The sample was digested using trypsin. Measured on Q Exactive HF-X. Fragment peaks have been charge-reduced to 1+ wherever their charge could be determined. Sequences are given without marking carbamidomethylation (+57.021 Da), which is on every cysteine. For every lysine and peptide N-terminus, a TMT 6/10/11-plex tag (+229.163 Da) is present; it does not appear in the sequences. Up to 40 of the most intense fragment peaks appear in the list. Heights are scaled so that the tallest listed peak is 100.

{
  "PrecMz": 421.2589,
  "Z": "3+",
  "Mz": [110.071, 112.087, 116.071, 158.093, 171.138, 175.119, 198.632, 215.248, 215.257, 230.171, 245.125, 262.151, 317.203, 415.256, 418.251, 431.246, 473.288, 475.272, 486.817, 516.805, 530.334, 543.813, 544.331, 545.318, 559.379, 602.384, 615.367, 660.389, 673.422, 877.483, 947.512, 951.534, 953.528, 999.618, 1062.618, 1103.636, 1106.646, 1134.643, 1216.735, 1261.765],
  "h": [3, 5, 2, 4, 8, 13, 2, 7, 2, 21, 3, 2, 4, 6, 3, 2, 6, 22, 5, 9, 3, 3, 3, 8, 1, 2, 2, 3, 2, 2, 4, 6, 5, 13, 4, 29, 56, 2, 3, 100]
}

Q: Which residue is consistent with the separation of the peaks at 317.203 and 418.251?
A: For a gap of 101.048, the match is threonine (T), with residue mass 101.048.

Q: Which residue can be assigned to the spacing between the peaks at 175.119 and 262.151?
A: The gap equals 87.032 and corresponds to serine (S), which has a residue mass of 87.032.

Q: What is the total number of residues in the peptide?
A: The peptide is 8 residues long.

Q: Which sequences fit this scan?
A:
- STGPAKSR (near certain, 99%)

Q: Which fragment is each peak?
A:
ion	m/z
Imm-R-NH3	112.087
y1-NH3+	158.093
y1+	175.119
whole tag	230.171
y2-NH3+	245.125
y2+	262.151
b1+	317.203
parent-H2O+++	415.256
b2+	418.251
y7++	473.288
b3+	475.272
b7++	544.331
y3-NH3+	602.384
y4-NH3+	673.422
parent+	1261.765